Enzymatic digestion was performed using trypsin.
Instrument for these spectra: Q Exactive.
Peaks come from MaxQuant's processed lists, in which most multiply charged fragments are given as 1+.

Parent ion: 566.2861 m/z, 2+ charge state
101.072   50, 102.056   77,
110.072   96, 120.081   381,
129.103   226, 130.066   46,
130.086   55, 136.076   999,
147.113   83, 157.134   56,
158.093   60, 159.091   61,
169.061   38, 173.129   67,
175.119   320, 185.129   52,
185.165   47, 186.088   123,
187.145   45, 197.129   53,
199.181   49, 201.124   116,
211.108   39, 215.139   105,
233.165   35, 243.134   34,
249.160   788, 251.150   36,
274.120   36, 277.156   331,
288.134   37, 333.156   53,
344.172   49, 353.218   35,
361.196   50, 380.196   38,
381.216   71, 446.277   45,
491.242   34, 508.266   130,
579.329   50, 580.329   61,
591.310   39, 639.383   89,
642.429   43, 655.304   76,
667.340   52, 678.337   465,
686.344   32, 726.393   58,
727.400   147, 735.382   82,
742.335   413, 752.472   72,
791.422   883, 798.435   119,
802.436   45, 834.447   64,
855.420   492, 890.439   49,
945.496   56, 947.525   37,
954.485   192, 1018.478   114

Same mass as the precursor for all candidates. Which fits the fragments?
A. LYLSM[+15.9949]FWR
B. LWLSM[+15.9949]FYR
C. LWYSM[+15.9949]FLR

Candidate A, LYLSM[+15.9949]FWR. Matched b and y ions stand at 8 for A, 2 for B and 2 for C.

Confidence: near certain
Peak annotations: {"120.081": "immonium F", "136.076": "immonium Y", "158.093": "y1-NH3", "159.091": "immonium W", "173.129": "internal LS-CO", "175.119": "y1", "201.124": "internal LS", "249.160": "a2", "277.156": "b2", "344.172": "y2-NH3", "361.196": "y2", "491.242": "y3-NH3", "508.266": "y3", "655.304": "y4", "678.337": "y5-CH4SO", "742.335": "y5", "791.422": "y6-CH4SO", "855.420": "y6", "954.485": "y7-CH4SO", "1018.478": "y7"}